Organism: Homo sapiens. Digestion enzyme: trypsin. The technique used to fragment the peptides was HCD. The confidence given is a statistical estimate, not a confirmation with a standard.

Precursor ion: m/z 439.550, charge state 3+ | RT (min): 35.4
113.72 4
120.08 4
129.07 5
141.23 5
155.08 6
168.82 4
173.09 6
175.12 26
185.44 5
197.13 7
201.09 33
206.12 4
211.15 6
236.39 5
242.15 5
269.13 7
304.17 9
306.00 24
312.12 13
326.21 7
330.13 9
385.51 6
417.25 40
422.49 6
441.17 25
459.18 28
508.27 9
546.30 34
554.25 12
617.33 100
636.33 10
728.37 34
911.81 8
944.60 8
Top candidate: EEAEIQAELER, probability 0.99
Chemical formula: C54H89N15O23 | Calculated mass: 1315.6256 Da | Cleavages seen: 7 of 10 | Residues whose order the peaks leave open: E1-A3, I5-Q6
Peak assignments:
  173.09 EA-CO internal
  175.12 y(1)
  201.09 EA internal
  242.15 IQ internal
  304.17 y(2)
  312.12 b(3)-H2O
  330.13 b(3)
  417.25 y(3)
  441.17 b(4)-H2O
  459.18 b(4)
  546.30 y(4)
  554.25 b(5)-H2O
  617.33 y(5)
  728.37 y(6)-NH3